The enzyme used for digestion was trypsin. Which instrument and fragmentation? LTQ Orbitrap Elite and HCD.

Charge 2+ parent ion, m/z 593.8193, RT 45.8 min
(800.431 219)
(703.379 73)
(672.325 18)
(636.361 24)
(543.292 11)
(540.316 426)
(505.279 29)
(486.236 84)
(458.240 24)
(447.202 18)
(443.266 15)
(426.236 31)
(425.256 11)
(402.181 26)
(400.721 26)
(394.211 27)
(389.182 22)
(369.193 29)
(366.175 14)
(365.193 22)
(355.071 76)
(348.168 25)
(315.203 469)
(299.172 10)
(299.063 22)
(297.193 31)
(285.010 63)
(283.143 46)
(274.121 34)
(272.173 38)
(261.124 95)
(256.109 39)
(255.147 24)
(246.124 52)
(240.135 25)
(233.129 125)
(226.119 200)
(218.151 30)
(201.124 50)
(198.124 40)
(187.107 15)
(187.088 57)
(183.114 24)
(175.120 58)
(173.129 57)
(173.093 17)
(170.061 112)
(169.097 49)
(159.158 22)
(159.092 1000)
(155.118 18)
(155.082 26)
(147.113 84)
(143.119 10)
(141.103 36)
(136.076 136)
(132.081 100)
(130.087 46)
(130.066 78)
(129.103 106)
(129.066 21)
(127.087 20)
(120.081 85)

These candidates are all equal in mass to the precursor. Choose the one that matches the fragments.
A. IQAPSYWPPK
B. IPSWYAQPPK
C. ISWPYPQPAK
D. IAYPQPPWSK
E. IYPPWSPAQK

C.

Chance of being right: 99%
Explained peaks:
y1-H2O: 129.103
y1-NH3: 130.087
immonium Y: 136.076
internal PA-CO: 141.103
y1: 147.113
immonium W: 159.092
internal PA: 169.097
a2: 173.129
b2-H2O: 183.114
internal PQ-CO: 198.124
b2: 201.124
y2: 218.151
internal PQ: 226.119
internal PY-CO: 233.129
internal SW-CO: 246.124
internal SW-H2O: 256.109
internal PY: 261.124
internal SW: 274.121
y3-H2O: 297.193
y3: 315.203
b3-H2O: 369.193
internal YPQ: 389.182
internal PQPA: 394.211
y7²⁺: 400.721
y4-NH3: 426.236
y4: 443.266
internal WPY: 447.202
internal PYPQ: 486.236
y5: 540.316
y6: 703.379
y7: 800.431